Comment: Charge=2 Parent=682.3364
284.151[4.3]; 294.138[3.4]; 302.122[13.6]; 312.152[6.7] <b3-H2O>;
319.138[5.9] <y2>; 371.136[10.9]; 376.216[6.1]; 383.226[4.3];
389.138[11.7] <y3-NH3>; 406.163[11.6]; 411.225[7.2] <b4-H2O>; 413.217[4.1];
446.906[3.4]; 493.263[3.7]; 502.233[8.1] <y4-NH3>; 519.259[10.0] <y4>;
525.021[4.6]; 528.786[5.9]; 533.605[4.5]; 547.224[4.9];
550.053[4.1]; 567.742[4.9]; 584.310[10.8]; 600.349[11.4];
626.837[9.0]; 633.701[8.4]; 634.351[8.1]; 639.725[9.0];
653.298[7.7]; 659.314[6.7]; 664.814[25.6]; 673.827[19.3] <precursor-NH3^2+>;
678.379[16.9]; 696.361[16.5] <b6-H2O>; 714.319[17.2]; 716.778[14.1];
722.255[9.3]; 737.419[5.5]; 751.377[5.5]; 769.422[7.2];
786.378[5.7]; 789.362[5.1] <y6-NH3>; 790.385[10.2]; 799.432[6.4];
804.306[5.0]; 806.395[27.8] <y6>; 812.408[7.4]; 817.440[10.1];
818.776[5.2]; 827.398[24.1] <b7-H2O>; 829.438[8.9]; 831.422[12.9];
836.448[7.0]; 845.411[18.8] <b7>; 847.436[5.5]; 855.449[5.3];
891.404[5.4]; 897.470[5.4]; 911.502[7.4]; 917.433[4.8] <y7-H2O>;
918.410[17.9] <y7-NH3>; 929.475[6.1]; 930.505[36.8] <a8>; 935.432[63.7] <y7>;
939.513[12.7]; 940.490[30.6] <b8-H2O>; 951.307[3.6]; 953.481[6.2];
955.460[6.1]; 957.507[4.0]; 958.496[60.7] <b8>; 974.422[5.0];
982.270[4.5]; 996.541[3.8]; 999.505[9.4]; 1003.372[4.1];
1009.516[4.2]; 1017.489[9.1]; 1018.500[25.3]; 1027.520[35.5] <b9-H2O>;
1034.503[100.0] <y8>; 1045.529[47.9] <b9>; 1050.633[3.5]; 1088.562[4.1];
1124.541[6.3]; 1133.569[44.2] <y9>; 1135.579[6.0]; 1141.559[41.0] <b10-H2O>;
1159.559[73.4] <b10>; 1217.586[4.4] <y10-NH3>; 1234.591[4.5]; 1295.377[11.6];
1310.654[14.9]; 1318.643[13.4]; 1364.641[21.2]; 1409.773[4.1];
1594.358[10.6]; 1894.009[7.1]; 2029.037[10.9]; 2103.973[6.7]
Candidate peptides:
* ETVVERMLSNW, 0.99
Chemical formula: C59H94N16O19S
Error: -1.4 ppm
Share of listed intensity explained: 54%
Backbone bonds with an ion: 8 of 10
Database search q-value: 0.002
From protein: Plexin-B2 (PLXNB2, O15031)
Residues: 1394-1404
Species: Homo sapiens
Neutral mass: 1362.658 Da
Order taken from the database: E1-T2, R6-M7

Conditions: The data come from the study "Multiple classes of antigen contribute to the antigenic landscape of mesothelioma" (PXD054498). The sample was sourced from Homo sapiens. Experimental condition: material: pleural effusion cells; clinical group: epithelioid malignant pleural mesothelioma; extract: HLA class I peptides (W6/32 immunoprecipitation). Enzyme field: none; sample not digested. MS/MS acquired on Bruker Daltonics timsTOF series.